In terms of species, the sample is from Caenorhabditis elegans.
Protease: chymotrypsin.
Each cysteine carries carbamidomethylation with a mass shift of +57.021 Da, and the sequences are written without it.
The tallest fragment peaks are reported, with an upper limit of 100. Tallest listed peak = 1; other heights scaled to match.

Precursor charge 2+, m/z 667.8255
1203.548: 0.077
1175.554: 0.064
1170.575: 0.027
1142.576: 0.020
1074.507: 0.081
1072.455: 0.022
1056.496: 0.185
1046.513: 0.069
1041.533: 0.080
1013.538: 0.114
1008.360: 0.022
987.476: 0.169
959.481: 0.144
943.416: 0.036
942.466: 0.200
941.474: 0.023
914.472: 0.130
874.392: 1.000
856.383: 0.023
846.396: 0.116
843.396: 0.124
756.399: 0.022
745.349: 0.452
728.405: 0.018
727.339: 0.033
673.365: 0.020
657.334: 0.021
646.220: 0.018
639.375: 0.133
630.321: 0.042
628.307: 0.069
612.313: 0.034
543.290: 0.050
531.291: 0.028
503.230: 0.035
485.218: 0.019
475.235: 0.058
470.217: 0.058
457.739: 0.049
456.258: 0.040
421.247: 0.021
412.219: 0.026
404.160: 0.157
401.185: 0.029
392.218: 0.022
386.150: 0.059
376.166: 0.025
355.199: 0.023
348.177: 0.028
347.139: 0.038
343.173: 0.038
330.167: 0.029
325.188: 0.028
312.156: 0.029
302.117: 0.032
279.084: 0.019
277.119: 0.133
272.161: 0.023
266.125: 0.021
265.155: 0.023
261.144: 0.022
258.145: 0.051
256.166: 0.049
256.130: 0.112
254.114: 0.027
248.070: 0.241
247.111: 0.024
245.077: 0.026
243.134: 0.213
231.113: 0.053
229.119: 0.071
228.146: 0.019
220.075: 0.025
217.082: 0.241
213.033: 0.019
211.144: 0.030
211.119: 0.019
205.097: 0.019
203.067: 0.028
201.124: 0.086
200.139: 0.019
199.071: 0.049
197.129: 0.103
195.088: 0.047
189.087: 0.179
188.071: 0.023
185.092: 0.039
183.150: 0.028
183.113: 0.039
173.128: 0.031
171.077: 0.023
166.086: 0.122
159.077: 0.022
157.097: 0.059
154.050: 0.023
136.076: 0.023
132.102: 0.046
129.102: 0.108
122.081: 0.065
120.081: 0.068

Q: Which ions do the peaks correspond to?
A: y1+ +L 132.102, y2+ +E 261.144, y3+ +S 348.177, b2+ +AR 228.146, b3+ +D 343.173, b4+ +L 456.258, b5+ +S 543.290, b6+ +S 630.321, b7+ +D 745.349, b8+ +E 874.392, b9+ +I 987.476, b10+ +S 1074.507, b11+ +E 1203.548, y2-H2O+ 243.134, y3-H2O+ 330.167, b2-NH3+ 211.119, b6-H2O+ 612.313, b7-H2O+ 727.339, b8-H2O+ 856.383, b10-H2O+ 1056.496, a8+ 846.396, a9+ 959.481, a10+ 1046.513, a11+ 1175.554

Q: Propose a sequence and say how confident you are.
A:
1. ARDLSSDEISEL, probability 99%

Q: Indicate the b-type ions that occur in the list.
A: b2, b3, b4, b5, b6, b7, b8, b9, b10 and b11.